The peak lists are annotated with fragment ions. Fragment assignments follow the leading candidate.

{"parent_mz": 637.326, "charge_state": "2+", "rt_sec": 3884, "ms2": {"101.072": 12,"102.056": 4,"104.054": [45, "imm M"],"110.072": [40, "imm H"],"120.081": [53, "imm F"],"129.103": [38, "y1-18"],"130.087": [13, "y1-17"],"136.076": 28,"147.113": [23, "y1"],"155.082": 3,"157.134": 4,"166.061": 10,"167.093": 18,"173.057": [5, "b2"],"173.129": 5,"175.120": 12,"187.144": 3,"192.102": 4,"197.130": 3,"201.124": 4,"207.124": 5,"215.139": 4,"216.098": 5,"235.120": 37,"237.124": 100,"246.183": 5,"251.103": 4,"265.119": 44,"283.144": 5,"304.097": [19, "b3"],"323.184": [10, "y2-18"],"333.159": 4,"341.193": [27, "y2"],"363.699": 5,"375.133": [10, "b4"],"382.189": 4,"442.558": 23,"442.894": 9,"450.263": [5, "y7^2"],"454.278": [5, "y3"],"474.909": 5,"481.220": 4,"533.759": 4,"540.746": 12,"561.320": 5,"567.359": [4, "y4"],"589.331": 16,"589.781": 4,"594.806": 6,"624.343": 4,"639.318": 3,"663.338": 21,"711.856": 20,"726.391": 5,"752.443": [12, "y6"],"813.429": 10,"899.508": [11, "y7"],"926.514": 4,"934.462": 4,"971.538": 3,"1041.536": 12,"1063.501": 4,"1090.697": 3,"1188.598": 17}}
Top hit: DGMAFNALIH(cam)K, probability 90%
Modifications: carbamidomethylation on H10; Chemical formula: C56H88N16O16S; Monoisotopic mass: 1272.6285 Da; Explained intensity: 37%; Backbone bonds with an ion: 8 of 10; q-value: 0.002; From protein: Spectrin beta chain, non-erythrocytic 1 (SPTBN1, Q01082); Protein's organism: Homo sapiens; Observed mass: 1272.637 Da

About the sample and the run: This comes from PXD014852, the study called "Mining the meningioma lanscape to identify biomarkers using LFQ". Sample origin: Homo sapiens. Sample conditions: material: brain tumor tissue; clinical group: meningioma. Enzyme used for proteolysis: trypsin. Fragmentation was carried out by HCD, with Q Exactive as the instrument.